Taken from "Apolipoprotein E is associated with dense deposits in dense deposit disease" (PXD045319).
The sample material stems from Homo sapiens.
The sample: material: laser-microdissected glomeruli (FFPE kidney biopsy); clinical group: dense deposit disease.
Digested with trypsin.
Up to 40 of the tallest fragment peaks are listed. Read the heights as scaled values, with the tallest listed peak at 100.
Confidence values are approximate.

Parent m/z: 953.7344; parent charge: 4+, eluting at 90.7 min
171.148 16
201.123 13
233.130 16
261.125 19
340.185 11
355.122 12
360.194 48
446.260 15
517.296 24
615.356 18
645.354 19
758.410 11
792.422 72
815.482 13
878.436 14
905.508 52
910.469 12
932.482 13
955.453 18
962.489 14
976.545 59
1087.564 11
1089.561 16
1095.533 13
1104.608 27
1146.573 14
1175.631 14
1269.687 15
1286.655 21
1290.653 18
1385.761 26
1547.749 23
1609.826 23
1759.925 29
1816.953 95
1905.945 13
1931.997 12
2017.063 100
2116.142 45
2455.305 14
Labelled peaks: 446.260 is y4+, 517.296 is y5+, 645.354 is y6+, 792.422 is y7+, 905.508 is y8+, 976.545 is y9+, 1104.608 is y10+, 1175.631 is y11+, 1290.653 is y12+, 1547.749 is y14+, 261.125 is b2+, 360.194 is b3+, 1269.687 is b11+, 1609.826 is b15+, 1087.564 is y10-NH3+, 910.469 is b17-H2O++, 233.130 is a2+
Peptide candidates: {"M[Oxidation]LVVLLQANRDPDAGIDEAQVEQDAQALFQAGELK": "90%"}
PTMs: oxidation on M1
Calculated mass: 3810.9098 Da
Backbone bonds with an ion: 14 of 34
Protein's organism: Homo sapiens
Residues the ladder does not order: M1-L2, V4-D11, P12-G15, I16-V21, E22-Q23, G32-K35